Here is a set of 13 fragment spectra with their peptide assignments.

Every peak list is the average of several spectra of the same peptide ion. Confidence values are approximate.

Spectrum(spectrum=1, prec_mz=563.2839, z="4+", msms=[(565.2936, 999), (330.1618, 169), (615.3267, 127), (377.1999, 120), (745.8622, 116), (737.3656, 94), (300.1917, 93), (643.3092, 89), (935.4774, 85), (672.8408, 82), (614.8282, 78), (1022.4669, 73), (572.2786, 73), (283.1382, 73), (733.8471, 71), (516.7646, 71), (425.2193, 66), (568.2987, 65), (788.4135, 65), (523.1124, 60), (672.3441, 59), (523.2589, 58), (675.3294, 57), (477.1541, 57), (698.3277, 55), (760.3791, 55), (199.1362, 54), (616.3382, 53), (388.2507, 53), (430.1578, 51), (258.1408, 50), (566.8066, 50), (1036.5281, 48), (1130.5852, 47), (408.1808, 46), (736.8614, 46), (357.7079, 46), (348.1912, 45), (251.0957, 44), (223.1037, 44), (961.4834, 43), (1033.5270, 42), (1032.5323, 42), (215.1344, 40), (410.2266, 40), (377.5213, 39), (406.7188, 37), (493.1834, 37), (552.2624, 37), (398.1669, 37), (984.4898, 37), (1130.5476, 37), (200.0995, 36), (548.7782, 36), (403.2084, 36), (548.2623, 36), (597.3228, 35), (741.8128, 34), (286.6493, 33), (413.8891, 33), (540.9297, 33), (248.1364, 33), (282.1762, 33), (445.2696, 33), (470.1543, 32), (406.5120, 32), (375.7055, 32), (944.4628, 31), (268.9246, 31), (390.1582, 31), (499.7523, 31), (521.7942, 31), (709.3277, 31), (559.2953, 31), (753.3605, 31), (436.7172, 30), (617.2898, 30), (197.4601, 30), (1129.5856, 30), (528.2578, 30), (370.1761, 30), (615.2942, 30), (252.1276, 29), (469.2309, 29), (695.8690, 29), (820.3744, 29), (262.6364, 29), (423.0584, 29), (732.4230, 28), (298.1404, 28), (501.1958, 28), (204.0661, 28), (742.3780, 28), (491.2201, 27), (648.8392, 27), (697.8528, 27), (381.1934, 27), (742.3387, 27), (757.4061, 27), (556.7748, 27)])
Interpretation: VVTIDSYEDVPANDEKSLQK, probability 99%
Order taken from the database: V1-T3, I4-S6, N13-D14, E15-S17, L18-K20
Peak identities: 565.2936 [y_10++], 330.1618 [int(TID)], 615.3267 [b_6+], 377.1999 [y_10+++], 300.1917 [b_3+], 672.8408 [y_12++ isotope], 614.8282 [y_11++], 1022.4669 [b_9+], 283.1382 [int(PAN)], 516.7646 [y_9++], 672.3441 [y_12++], 760.3791 [b_7-H2O+], 616.3382 [b_6+ isotope], 388.2507 [y_3+], 430.1578 [int(ANDE)], 258.1408 [y_2-NH3+], 736.8614 [y_13++], 357.7079 [y_6-H2O++], 961.4834 [y_8+], 1033.5270 [y_9+ isotope], 1032.5323 [y_9+], 410.2266 [y_11+++], 398.1669 [int(PAND)], 597.3228 [b_6-H2O+], 282.1762 [b_3-H2O+], 944.4628 [y_8-NH3+], 1129.5856 [y_10+], 732.4230 [y_6+], 556.7748 [y_10-NH3++]

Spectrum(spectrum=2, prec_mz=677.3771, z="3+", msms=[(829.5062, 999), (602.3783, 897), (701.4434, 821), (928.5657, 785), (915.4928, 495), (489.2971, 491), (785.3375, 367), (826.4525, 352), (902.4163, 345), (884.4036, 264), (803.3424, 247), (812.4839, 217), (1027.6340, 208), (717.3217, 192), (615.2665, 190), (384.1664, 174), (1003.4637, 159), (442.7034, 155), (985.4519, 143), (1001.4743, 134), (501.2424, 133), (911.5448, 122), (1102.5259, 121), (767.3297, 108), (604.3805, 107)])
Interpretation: VTPEGSPFTSVVQVLSAALK, probability 90%
Order taken from the database: V1-T2, P3-S10, S16-K20
Peak identities: 829.5062 [y_8+], 602.3783 [y_6+], 701.4434 [y_7+], 928.5657 [y_9+], 915.4928 [y_18++], 489.2971 [y_5+], 812.4839 [y_8-NH3+], 1027.6340 [y_10+], 615.2665 [int(PEGSPF)], 1003.4637 [b_10+], 985.4519 [b_10-H2O+], 911.5448 [y_9-NH3+], 1102.5259 [b_11+]

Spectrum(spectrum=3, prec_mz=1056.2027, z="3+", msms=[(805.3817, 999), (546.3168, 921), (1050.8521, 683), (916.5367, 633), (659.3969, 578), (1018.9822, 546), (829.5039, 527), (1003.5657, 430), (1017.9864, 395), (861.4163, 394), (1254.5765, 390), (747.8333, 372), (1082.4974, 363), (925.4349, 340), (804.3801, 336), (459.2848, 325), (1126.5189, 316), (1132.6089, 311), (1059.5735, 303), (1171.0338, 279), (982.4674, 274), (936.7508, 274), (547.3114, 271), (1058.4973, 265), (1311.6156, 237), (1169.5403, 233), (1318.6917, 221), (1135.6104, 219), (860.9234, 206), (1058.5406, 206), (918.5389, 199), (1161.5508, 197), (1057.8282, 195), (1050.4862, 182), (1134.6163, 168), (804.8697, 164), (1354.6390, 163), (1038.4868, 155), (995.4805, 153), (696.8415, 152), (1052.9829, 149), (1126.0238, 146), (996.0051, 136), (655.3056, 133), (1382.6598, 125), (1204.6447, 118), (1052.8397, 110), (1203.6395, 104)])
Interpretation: VSEEPLGHAASVMADILENAESSGIISALQK, probability 90%
Order taken from the database: V1-L6, G7-V12, M13-D15, G24-I25, A28-K31
Peak identities: 546.3168 [y_5+], 916.5367 [y_9+], 659.3969 [y_6+], 829.5039 [y_8+], 1003.5657 [y_10+], 1017.9864 [b_20++], 861.4163 [b_17++ isotope], 1254.5765 [b_25++], 747.8333 [b_15++], 1082.4974 [b_21++], 925.4349 [b_18++], 804.3801 [b_16++], 459.2848 [y_4+], 1126.5189 [b_22++ isotope], 1132.6089 [y_11+], 982.4674 [b_19++], 547.3114 [y_5+ isotope], 1169.5403 [b_23++], 860.9234 [b_17++], 804.8697 [b_16++ isotope], 1354.6390 [b_27++], 995.4805 [y_19++], 1126.0238 [b_22++], 655.3056 [b_6+], 1204.6447 [y_12+ isotope], 1203.6395 [y_12+]

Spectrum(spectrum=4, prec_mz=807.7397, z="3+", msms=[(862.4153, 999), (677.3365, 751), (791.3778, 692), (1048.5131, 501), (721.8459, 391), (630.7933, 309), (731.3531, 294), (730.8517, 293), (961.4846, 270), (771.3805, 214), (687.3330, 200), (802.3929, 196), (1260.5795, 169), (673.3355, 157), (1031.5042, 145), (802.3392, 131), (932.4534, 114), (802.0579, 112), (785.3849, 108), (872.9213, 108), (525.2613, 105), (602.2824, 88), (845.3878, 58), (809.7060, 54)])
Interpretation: YISGHNLFVDGGISVANPSTGTSK, probability 90%
Order taken from the database: Y1-L7, D10-G11, P18-K24
Peak identities: 862.4153 [y_9+], 677.3365 [y_7+], 791.3778 [y_8+], 1048.5131 [y_11+], 721.8459 [b_14-H2O++], 630.7933 [b_12++], 731.3531 [b_14++ isotope], 730.8517 [b_14++], 961.4846 [y_10+], 771.3805 [b_15-H2O++], 687.3330 [b_13++], 802.3929 [precursor-NH3+++ isotope], 1260.5795 [b_12+], 1031.5042 [b_9+], 932.4534 [b_8+], 802.0579 [precursor-NH3+++], 785.3849 [b_7+], 872.9213 [b_17++], 602.2824 [b_11++], 845.3878 [y_9-NH3+]

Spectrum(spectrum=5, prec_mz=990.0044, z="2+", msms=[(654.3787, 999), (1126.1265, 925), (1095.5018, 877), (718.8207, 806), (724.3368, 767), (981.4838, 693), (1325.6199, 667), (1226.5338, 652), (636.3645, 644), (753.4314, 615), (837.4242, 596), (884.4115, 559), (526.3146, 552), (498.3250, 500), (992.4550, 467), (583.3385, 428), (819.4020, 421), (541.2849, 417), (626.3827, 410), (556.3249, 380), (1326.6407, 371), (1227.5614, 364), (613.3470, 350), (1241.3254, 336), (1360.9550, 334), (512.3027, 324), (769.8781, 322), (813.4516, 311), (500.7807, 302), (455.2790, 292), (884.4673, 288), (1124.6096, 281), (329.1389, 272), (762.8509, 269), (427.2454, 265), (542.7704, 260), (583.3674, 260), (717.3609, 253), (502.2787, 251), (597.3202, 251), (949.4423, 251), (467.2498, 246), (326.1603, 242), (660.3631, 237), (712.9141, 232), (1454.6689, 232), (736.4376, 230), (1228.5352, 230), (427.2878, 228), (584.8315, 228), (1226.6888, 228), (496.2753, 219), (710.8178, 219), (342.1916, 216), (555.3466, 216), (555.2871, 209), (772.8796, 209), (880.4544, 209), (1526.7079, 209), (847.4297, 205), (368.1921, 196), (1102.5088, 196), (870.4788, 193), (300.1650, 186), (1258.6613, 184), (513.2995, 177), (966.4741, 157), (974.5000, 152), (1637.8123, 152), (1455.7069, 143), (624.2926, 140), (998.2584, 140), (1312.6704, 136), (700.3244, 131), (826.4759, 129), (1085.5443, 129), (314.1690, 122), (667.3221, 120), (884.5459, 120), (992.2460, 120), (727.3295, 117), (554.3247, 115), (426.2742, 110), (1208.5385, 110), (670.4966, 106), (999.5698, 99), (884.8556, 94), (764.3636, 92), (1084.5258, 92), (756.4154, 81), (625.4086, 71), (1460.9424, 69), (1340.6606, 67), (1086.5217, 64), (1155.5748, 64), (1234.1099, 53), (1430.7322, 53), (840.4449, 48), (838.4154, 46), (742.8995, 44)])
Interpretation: VLELAGAVMEELGNSHGPR, probability 99%
Order taken from the database: V1-E3, N14-R19
Peak identities: 654.3787 [b_7+], 1095.5018 [y_10+], 718.8207 [y_14-NH3++], 724.3368 [y_7+], 981.4838 [precursor-NH3++], 1325.6199 [y_12+], 1226.5338 [y_11+], 636.3645 [b_7-H2O+], 753.4314 [b_8+], 837.4242 [y_8+], 526.3146 [b_5+], 498.3250 [a_5+], 583.3385 [b_6+], 819.4020 [y_16++], 626.3827 [a_7+], 1326.6407 [y_12+ isotope], 455.2790 [b_4+], 884.4673 [b_9+], 762.8509 [y_15++], 427.2454 [int(LELA)], 949.4423 [y_9-NH3+], 427.2878 [a_4+], 342.1916 [b_3+], 555.3466 [a_6+], 966.4741 [y_9+], 1637.8123 [y_16+], 1312.6704 [b_13+], 314.1690 [int(ELA)], 667.3221 [y_6+], 727.3295 [y_14++], 1208.5385 [y_11-H2O+], 838.4154 [y_8+ isotope]

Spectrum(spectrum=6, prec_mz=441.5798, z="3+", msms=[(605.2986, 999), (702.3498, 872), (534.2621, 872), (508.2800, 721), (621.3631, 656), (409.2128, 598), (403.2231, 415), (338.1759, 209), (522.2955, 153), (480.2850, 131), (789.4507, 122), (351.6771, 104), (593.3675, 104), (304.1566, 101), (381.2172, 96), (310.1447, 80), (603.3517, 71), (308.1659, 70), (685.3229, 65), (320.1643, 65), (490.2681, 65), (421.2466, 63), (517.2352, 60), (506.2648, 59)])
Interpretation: VTHAVLPAMVER, probability 99%
Order taken from the database: V1-H3, E11-R12
Peak identities: 605.2986 [y_5+], 702.3498 [y_6+], 534.2621 [y_4+], 508.2800 [b_5+], 621.3631 [b_6+], 409.2128 [b_4+], 403.2231 [y_3+], 338.1759 [b_3+], 480.2850 [a_5+], 789.4507 [b_8+], 351.6771 [y_6++], 593.3675 [a_6+], 304.1566 [y_2+], 381.2172 [a_4+], 310.1447 [int(THA)], 603.3517 [b_6-H2O+], 308.1659 [int(HAV)], 685.3229 [y_6-NH3+], 320.1643 [b_3-H2O+], 490.2681 [b_5-H2O+], 421.2466 [int(HAVL)], 517.2352 [y_4-NH3+]

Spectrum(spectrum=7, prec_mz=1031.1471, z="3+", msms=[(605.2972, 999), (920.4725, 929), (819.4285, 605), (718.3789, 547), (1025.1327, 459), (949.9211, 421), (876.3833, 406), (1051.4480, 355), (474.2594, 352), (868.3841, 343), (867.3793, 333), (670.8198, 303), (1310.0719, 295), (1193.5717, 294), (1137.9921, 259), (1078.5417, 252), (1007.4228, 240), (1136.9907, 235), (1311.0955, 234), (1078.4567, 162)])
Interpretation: VLMETDTSSTKPDC[+57.0215]SVFDSATTIMLEGR, probability 90%
Order taken from the database: V1-E4, T5-K11, P12-V16, S19-A20, L25-R28
Peak identities: 605.2972 [y_5+], 920.4725 [y_8+], 819.4285 [y_7+], 718.3789 [y_6+], 1025.1327 [precursor-H2O+++], 949.9211 [b_17++], 876.3833 [b_16++], 474.2594 [y_4+], 867.3793 [b_16-H2O++], 670.8198 [y_12++], 1310.0719 [y_24++], 1193.5717 [b_11+], 1078.5417 [y_10+], 1007.4228 [b_18++], 1136.9907 [b_21++]

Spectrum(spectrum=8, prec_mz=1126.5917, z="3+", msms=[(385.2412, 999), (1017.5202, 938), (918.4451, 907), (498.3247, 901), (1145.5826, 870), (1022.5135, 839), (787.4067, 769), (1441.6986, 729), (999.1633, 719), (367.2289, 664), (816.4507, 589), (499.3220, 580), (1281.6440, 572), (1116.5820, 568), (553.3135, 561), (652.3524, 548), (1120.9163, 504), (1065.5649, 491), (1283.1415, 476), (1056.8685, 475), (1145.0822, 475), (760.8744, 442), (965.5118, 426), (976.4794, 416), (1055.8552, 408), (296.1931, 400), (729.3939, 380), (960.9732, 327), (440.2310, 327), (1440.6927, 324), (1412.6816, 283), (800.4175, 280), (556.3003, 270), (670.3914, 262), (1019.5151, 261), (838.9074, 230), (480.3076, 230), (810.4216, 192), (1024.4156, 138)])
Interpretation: VLTAIGNFC[+57.0215]IC[+57.0215]SIAVGMLVELVVMYAIQHR, probability 90%
Order taken from the database: V1-L2, T3-A4, G6-F8, C11-L18, V19-L21, Y25-A26, Q28-R30
Peak identities: 385.2412 [b_4+], 1017.5202 [y_8+], 918.4451 [y_7+], 498.3247 [b_5+], 1145.5826 [y_20++ isotope], 787.4067 [y_6+], 367.2289 [b_4-H2O+], 816.4507 [b_8+], 499.3220 [b_5+ isotope], 1281.6440 [y_22++], 1116.5820 [y_9+], 553.3135 [y_4+], 652.3524 [b_7-NH3+], 1120.9163 [precursor-NH3+++], 1145.0822 [y_20++], 976.4794 [b_9+], 1055.8552 [y_28+++], 296.1931 [b_3-H2O+], 729.3939 [y_12++], 440.2310 [y_3+], 1440.6927 [y_25++], 480.3076 [b_5-H2O+]

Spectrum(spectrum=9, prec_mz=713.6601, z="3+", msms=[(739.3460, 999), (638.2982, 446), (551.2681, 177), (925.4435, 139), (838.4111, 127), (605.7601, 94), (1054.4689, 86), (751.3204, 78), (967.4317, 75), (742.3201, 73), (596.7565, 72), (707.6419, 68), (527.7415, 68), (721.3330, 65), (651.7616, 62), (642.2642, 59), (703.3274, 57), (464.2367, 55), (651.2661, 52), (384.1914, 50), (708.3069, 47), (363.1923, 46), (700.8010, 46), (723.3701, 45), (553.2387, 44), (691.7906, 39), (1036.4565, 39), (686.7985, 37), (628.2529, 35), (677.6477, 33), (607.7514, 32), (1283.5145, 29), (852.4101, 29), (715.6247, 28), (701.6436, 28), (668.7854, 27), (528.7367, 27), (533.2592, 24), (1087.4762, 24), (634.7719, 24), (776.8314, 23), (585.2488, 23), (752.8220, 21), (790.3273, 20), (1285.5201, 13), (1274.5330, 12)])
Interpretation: VFHPLEEDSC[+57.0215]SVTSSTSTR, probability 99%
Order taken from the database: V1-H3, P4-E6, S17-R19
Peak identities: 739.3460 [y_7+], 638.2982 [y_6+], 551.2681 [y_5+], 925.4435 [y_9+], 838.4111 [y_8+], 1054.4689 [b_9+], 751.3204 [b_13++], 967.4317 [b_8+], 742.3201 [b_13-H2O++], 707.6419 [precursor-H2O+++], 527.7415 [b_9++], 721.3330 [y_7-H2O+], 651.7616 [b_11++ isotope], 642.2642 [b_11-H2O++], 464.2367 [y_4+], 651.2661 [b_11++], 384.1914 [b_3+], 363.1923 [y_3+], 700.8010 [b_12++], 723.3701 [b_6+], 691.7906 [b_12-H2O++], 1036.4565 [b_9-H2O+], 607.7514 [b_10++], 1283.5145 [b_11-H2O+], 852.4101 [b_7+], 533.2592 [y_5-H2O+]

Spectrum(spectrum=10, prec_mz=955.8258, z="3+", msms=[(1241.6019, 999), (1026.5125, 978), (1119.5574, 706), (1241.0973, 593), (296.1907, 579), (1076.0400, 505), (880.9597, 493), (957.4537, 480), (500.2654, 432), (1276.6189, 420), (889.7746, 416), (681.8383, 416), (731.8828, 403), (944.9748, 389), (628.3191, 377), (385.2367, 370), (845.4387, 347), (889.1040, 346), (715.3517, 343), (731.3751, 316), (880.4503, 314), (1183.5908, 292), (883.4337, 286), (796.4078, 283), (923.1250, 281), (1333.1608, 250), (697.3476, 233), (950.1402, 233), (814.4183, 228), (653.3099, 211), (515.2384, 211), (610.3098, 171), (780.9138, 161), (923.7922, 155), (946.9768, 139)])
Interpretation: VTLADQSVYEAQVVGFDQDKDVAVLR, probability 90%
Order taken from the database: V1-T2, A11-Q12, G15-R26
Peak identities: 1241.6019 [y_22++ isotope], 1026.5125 [y_18++], 1119.5574 [y_20++], 1241.0973 [y_22++], 296.1907 [b_3-H2O+], 1076.0400 [y_19++], 880.9597 [y_16++ isotope], 500.2654 [b_5+], 1276.6189 [y_23++], 681.8383 [y_12++], 731.8828 [y_13++ isotope], 944.9748 [y_17++], 628.3191 [b_6+], 385.2367 [b_4+], 889.1040 [y_24+++], 715.3517 [b_7+], 731.3751 [y_13++], 880.4503 [y_16++], 1183.5908 [y_21++], 796.4078 [b_8-H2O+], 1333.1608 [y_24++], 697.3476 [b_7-H2O+], 950.1402 [precursor-NH3+++], 814.4183 [b_8+], 610.3098 [b_6-H2O+], 780.9138 [y_14++]

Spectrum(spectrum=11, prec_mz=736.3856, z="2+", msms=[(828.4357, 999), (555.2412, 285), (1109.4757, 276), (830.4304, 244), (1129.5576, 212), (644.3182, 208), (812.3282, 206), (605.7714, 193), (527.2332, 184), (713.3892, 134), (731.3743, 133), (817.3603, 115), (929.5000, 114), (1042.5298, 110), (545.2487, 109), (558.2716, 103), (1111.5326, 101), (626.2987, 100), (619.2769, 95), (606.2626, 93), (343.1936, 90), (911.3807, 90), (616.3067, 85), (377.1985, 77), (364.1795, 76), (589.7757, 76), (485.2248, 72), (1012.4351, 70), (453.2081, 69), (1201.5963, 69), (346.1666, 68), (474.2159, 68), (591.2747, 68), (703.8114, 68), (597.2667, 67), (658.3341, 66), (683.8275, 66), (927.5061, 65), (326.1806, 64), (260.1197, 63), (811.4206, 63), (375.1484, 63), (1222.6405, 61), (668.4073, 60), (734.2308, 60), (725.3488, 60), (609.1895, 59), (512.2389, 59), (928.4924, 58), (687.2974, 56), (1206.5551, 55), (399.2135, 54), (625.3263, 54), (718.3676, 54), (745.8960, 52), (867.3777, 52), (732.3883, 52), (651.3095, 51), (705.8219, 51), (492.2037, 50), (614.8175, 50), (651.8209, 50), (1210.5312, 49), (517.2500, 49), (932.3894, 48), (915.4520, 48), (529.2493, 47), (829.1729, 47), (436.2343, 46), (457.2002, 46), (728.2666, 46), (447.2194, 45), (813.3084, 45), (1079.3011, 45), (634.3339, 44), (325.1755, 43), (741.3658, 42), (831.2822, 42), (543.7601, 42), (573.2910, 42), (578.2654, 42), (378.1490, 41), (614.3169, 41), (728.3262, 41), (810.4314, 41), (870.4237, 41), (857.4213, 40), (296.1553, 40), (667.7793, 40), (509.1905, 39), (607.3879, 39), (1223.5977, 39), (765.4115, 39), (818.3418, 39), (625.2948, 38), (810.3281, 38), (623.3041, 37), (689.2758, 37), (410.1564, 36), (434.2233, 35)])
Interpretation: VATASDVPPTVGETK, probability 99%
Order taken from the database: V1-A4, T10-V11, E13-K15
Peak identities: 828.4357 [y_8+], 1129.5576 [y_11+], 644.3182 [b_7+], 527.2332 [b_6-H2O+], 1042.5298 [y_10+], 545.2487 [b_6+], 626.2987 [b_7-H2O+], 343.1936 [b_4+], 377.1985 [y_3+], 927.5061 [y_9+], 260.1197 [int(TAS)], 811.4206 [y_8-NH3+], 375.1484 [int(TASD)], 517.2500 [a_6+], 634.3339 [y_6+], 741.3658 [b_8+], 810.4314 [y_8-H2O+], 296.1553 [int(PPT)], 434.2233 [y_4+]

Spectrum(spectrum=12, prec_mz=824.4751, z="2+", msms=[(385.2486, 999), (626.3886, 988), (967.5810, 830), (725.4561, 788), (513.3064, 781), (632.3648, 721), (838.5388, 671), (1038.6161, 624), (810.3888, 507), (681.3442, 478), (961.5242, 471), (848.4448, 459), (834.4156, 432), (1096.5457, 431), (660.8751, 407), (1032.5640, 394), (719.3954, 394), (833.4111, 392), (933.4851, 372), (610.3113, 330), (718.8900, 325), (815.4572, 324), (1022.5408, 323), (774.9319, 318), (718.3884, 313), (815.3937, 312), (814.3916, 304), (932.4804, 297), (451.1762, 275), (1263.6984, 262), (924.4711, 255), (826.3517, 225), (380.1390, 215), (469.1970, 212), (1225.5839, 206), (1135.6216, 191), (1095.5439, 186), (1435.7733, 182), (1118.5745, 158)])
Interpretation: VLDGPQAELVLQPLR, probability 99%
Order taken from the database: P5-Q6, P13-R15
Peak identities: 385.2486 [y_3+], 626.3886 [y_5+], 967.5810 [y_8+], 725.4561 [y_6+], 513.3064 [y_4+], 632.3648 [y_11++], 838.5388 [y_7+], 1038.6161 [y_9+], 810.3888 [b_8+], 681.3442 [b_7+], 660.8751 [y_12++], 719.3954 [y_13++ 2nd isotope], 610.3113 [b_6+], 718.8900 [y_13++ isotope], 815.4572 [precursor-H2O++], 1022.5408 [b_10+], 774.9319 [y_14++], 718.3884 [y_13++], 1135.6216 [b_11+], 1435.7733 [y_13+]

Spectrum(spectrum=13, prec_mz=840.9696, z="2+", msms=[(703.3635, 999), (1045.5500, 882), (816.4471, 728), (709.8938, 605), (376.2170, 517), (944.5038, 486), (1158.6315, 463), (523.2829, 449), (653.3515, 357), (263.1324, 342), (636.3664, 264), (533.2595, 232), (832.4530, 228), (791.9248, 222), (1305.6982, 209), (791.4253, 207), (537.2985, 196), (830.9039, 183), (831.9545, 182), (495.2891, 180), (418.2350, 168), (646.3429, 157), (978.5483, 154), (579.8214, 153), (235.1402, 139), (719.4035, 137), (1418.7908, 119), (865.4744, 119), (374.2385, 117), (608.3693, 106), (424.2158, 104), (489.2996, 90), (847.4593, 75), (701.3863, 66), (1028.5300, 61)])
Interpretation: VYLFLTQLGIDKDR, probability 99%
Order taken from the database: K12-R14
Peak identities: 703.3635 [y_6+], 1045.5500 [y_9+], 816.4471 [y_7+], 709.8938 [y_12++], 376.2170 [b_3+], 944.5038 [y_8+], 1158.6315 [y_10+], 523.2829 [b_4+], 653.3515 [y_11++], 263.1324 [b_2+], 636.3664 [b_5+], 533.2595 [y_4+], 832.4530 [precursor-H2O++ isotope], 791.9248 [y_13++ isotope], 1305.6982 [y_11+], 791.4253 [y_13++], 537.2985 [int(YLFL)], 831.9545 [precursor-H2O++], 495.2891 [a_4+], 418.2350 [y_3+], 646.3429 [y_5+], 978.5483 [b_8+], 579.8214 [y_10++], 235.1402 [a_2+], 719.4035 [b_6-H2O+], 1418.7908 [y_12+], 865.4744 [b_7+], 374.2385 [int(LFL)], 608.3693 [a_5+], 424.2158 [int(YLF)], 847.4593 [b_7-H2O+], 701.3863 [y_12-NH3++], 1028.5300 [y_9-NH3+]

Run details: Biological source: Zea mays. The data were collected using CID fragmentation.